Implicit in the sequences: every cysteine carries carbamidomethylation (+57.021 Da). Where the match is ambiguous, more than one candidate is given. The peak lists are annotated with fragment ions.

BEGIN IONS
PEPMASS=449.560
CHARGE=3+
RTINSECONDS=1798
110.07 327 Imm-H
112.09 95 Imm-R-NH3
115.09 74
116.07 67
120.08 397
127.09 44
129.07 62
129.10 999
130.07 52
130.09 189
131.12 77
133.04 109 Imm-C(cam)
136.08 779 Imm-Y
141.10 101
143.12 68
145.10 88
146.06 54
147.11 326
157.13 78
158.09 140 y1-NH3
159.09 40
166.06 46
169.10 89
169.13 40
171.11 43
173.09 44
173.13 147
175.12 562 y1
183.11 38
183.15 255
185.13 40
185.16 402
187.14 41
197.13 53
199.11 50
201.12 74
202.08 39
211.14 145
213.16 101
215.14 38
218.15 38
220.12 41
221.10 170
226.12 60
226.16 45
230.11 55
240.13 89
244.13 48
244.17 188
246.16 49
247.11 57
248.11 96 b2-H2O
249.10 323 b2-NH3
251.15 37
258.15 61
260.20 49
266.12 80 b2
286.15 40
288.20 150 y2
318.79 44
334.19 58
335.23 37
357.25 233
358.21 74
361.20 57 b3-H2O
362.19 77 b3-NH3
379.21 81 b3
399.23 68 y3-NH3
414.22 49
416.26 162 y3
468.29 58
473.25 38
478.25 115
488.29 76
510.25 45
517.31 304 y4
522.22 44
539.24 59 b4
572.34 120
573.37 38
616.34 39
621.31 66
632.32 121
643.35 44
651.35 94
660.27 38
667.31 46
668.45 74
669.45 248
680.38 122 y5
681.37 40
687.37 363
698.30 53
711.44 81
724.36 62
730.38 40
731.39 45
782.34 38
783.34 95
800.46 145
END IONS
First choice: QHLCQYTQLR
Confidence: 0.99
Chemical formula: C57H91N19O17S
Calculated monoisotopic mass: 1345.6561 Da
Explained intensity: 30%
Measured neutral mass: 1345.658 Da
Order taken from the database: Q1-H2

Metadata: Sample from Oryctolagus cuniculus. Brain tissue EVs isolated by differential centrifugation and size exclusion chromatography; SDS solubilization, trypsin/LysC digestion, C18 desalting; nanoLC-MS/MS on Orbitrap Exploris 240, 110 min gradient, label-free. Conditions of this sample: material: brain-derived extracellular vesicles. Protein cleavage by trypsin. Analysis was carried out on Orbitrap Exploris 240.